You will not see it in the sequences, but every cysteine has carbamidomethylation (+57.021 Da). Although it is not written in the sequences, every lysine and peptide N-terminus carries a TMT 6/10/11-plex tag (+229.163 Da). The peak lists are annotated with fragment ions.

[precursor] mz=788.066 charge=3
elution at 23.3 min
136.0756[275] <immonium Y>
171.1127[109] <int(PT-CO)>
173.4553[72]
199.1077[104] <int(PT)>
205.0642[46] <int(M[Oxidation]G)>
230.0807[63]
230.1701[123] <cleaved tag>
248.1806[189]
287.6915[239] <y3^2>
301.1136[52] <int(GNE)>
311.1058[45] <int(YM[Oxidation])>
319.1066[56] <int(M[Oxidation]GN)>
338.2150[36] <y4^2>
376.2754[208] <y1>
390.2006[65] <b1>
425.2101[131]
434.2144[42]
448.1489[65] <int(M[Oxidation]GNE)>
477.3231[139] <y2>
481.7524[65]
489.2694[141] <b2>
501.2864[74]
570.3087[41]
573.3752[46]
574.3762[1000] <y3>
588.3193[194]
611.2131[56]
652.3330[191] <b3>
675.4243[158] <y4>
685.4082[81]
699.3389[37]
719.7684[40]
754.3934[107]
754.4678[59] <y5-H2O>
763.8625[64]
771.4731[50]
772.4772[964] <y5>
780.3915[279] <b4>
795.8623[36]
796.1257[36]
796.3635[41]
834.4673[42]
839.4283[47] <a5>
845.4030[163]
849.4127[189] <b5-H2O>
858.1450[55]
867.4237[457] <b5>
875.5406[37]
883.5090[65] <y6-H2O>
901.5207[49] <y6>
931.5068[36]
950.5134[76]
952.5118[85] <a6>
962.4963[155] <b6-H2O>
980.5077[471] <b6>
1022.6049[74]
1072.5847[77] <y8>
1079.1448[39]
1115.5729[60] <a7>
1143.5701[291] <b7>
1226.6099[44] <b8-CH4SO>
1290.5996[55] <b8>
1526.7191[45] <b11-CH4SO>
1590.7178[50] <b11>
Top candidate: CVYQSLYM[Oxidation]GNEPTPTK
Estimated probability: 99%
Alternative assignments: -
Modified residues: oxidation on M8 | Calculated mass: 2361.1751 Da | Bond coverage: 14 of 15 | Protein match: A-kinase anchor protein 3 (AKAP3, O75969) | Position in protein: 154-169 | Organism: Homo sapiens | Stretches of unproven order: G9-N10

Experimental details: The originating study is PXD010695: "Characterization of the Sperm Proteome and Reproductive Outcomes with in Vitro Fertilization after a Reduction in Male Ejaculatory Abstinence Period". Source organism: Homo sapiens. The sample: material: sperm from semen; clinical group: normal. Cleaved with trypsin. The spectra come from Orbitrap Fusion, and fragmentation was by HCD.